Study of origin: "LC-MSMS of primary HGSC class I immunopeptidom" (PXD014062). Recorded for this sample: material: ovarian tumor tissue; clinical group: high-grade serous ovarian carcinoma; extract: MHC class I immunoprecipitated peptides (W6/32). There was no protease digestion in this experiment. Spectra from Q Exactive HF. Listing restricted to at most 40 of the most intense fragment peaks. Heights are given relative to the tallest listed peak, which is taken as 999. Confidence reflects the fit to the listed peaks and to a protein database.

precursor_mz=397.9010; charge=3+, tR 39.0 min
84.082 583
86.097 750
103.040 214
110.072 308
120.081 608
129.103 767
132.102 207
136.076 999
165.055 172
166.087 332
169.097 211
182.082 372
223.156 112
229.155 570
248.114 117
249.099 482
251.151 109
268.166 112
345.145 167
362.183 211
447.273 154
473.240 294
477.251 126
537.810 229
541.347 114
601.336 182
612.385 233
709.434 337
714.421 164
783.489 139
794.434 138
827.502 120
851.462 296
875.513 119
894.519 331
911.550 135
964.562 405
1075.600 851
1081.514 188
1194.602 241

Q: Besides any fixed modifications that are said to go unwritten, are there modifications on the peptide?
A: None.

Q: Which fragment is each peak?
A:
m/z 182.082: y1
m/z 345.145: y2
m/z 473.240: y3
m/z 601.336: y4
m/z 714.421: y5
m/z 827.502: y6
m/z 964.562: y7
m/z 1075.600: y8-NH3
m/z 84.082: immonium K-NH3
m/z 86.097: immonium L/I
m/z 110.072: immonium H
m/z 136.076: immonium Y

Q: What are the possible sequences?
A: VQHILKKYY - secure, 99%

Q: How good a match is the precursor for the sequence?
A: m/z (calc) = 397.9010; error = 0.0 ppm.

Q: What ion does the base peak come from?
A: At m/z 136.076: immonium Y, corresponding to the immonium ion of tyrosine.